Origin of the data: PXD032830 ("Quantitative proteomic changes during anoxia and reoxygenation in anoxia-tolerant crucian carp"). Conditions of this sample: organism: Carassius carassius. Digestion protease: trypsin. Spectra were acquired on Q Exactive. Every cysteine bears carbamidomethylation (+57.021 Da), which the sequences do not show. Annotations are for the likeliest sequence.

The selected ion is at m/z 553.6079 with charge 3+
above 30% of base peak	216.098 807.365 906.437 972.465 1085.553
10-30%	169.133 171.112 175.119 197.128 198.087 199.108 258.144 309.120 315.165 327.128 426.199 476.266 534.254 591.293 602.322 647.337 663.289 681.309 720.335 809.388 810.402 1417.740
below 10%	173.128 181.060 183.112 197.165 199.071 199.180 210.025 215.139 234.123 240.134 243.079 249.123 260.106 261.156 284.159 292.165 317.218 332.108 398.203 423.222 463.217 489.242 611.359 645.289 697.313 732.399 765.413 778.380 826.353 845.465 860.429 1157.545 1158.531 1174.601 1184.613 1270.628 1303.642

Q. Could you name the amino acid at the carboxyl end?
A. Lysine, i.e. K.

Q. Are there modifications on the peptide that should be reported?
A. None.

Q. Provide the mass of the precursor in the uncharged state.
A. Neutral mass: 1657.802 Da; formula: (m/z − 1.00728) × 3.

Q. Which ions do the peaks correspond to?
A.
m/z 423.222: y3+
m/z 681.309: y5+
m/z 809.388: y6+
m/z 972.465: y7+
m/z 1085.553: y8+
m/z 1184.613: y9+
m/z 260.106: b2+
m/z 258.144: y2-H2O+
m/z 534.254: y4-H2O+
m/z 663.289: y5-H2O+
m/z 243.079: b2-NH3+
m/z 315.165: int. SQV

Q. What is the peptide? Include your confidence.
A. MQSQVLYKEEFEK
ID confidence: 99%
Runners-up: nothing close

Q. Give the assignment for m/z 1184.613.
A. The signal at m/z 1184.613 is annotated y9+: the last 9 residues (VLYKEEFEK), charge 1+.